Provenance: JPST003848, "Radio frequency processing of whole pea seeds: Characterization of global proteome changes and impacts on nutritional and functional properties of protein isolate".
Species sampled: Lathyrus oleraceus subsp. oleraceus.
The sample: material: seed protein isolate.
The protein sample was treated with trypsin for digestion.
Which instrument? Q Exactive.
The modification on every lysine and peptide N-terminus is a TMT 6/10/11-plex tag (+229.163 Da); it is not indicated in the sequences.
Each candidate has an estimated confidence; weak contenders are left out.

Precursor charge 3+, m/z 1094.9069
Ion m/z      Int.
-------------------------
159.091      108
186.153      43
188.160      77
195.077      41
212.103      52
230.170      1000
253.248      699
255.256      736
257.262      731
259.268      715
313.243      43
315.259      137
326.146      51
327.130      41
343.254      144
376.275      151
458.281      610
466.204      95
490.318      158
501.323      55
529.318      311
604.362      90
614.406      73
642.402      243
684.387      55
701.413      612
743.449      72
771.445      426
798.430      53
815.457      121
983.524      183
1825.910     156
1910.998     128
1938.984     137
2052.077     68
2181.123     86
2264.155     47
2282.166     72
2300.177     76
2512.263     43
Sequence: LDALEPDNRIESEGGLIETWNPNNK 0.99
Molecular formula: C137[13C]8H230N36[15N]2O48
Monoisotopic mass: 3281.6934 Da
Cleavages seen: 16 of 24
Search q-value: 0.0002
Observed mass: 3281.699 Da
Order not shown by the fragments: P6-D7, N8-G15
Marked peaks: 230.170 is intact tag; 701.413 is y4; 458.281 is b2; 771.445 is b5; 529.318 is b3; 642.402 is b4; 983.524 is b7; 490.318 is y2; 1825.910 is b15; 376.275 is y1; 343.254 is b1; 315.259 is a1; 1938.984 is b16; 1910.998 is a16; 815.457 is y5; 159.091 is Imm-W; 604.362 is y3; 2181.123 is b18; 2300.177 is y18; 614.406 is a4; 743.449 is a5; 2282.166 is b19; 2052.077 is b17; 501.323 is a3; 684.387 is y4-NH3; 798.430 is y5-NH3; 212.103 is int(NP); 326.146 is int(NPN); 2264.155 is b19-H2O; 2512.263 is y20; 327.130 is int(PDN)